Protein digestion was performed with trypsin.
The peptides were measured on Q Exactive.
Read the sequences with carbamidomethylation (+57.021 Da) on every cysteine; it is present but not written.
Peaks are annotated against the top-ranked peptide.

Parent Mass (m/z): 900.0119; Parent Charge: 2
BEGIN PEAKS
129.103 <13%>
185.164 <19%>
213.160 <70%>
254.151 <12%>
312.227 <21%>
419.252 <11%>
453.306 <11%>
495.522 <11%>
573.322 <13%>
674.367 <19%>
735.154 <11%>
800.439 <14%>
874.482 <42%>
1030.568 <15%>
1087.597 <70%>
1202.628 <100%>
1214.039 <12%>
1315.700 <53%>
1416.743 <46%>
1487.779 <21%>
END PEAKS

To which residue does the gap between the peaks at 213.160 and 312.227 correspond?
Between the peaks lies a gap of 99.067, matching valine (V), for which the residue mass is 99.068.

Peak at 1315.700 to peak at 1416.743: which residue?
The interval measures 101.043 and matches threonine (T), residue mass 101.048.

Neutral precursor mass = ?
1798.009 Da, which is the difference m/z − 1.00728 multiplied by 2.

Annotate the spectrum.
573.322 -> y5; 674.367 -> y6; 874.482 -> y8; 1030.568 -> y10; 1087.597 -> y11; 1202.628 -> y12; 1315.700 -> y13; 1416.743 -> y14; 1487.779 -> y15; 213.160 -> b2; 312.227 -> b3; 185.164 -> a2

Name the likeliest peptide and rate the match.
* LVVATIDGGVSITGPLMR, secure